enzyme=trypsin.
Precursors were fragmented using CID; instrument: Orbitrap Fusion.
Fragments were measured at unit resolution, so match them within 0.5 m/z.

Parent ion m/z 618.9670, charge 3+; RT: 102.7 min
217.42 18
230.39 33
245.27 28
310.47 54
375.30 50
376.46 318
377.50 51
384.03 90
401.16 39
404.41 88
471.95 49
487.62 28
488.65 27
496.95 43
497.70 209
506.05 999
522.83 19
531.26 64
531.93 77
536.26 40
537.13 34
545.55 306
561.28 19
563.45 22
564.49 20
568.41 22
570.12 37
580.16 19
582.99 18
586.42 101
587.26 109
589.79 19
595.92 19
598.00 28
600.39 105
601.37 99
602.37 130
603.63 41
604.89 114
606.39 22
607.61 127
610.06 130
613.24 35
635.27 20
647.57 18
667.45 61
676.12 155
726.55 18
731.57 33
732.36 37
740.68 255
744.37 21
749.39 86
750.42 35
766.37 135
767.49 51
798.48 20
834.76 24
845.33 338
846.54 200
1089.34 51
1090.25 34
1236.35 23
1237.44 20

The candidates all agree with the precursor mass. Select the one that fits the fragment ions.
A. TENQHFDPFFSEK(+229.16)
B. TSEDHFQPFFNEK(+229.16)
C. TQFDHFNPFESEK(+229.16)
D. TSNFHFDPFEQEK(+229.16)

B, peptide TSEDHFQPFFNEK(+229.16).

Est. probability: 98%
What each peak is: 376.46 (y1), 377.50 (y1 M+1), 384.03 (y4^2+), 471.95 (b8^2+), 506.05 (y6^2+), 536.26 (b9-18^2+), 545.55 (b9^2+), 602.37 (y3-17), 676.12 (b11^2+), 740.68 (b12^2+), 749.39 (y4-17), 750.42 (y4-17 M+1), 766.37 (y4), 767.49 (y4 M+1), 845.33 (b7), 1089.34 (b9), 1090.25 (b9 M+1), 1236.35 (b10), 1237.44 (b10 M+1)